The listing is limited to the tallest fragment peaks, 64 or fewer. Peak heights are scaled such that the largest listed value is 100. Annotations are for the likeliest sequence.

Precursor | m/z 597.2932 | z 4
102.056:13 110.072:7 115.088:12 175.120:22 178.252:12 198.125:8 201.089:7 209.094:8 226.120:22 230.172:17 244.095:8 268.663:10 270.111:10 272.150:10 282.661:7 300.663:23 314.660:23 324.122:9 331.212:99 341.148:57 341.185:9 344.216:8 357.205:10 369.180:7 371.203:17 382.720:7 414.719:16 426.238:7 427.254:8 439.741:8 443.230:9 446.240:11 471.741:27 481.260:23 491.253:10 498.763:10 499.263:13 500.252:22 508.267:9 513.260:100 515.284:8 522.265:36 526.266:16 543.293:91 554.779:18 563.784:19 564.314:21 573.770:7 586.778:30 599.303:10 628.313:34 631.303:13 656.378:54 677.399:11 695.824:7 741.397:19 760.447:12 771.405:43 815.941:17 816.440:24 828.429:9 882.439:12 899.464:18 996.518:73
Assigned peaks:
102.056 Imm-E
110.072 Imm-H
175.120 y1
198.125 PQ-CO internal
201.089 AE internal
226.120 PQ internal
230.172 whole tag
244.095 QD internal
270.111 PDG internal
272.150 y5++
314.660 b3++
331.212 y3
341.148 PQD internal
344.216 b1
369.180 PDGV internal
371.203 b4++
414.719 b5++
427.254 b2-CH4SO
443.230 b6++
446.240 y4
471.741 b7++
491.253 b2
498.763 y9++
513.260 b8-H2O++
522.265 b8++
526.266 y5-NH3
543.293 y5
564.314 b3-CH4SO
586.778 b9-H2O++
628.313 b3
631.303 b10++
656.378 y6
677.399 b4-CH4SO
695.824 b11++
741.397 b4
771.405 y7
828.429 b5
882.439 y8-NH3
899.464 y8
996.518 y9
Candidate peptides:
1) [+229.1629]-NM[+15.9949]HLSGGTM[+15.9949]AEPQDIPDGVR (prob. 0.99)
Modifications: a TMT 6/10/11-plex tag on the N-terminus, oxidation on M2 and oxidation on M9
Chemical formula: C95[13C]4H161N28[15N]O35S2
Calculated monoisotopic mass: 2385.1256 Da
Precursor mass error: +7.6 ppm
Bond coverage: 17 of 19
Residues the ladder does not order: M9-A10, G18-V19

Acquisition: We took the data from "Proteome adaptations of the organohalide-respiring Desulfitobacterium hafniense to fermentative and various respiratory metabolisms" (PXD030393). Derived from Desulfitobacterium hafniense DCB-2. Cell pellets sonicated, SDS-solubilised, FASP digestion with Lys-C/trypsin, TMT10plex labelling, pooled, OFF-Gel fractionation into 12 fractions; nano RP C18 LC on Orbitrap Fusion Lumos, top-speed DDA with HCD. For digestion, trypsin was used. The peptide ions were fragmented by HCD; the mass spectrometer was Orbitrap Fusion Lumos.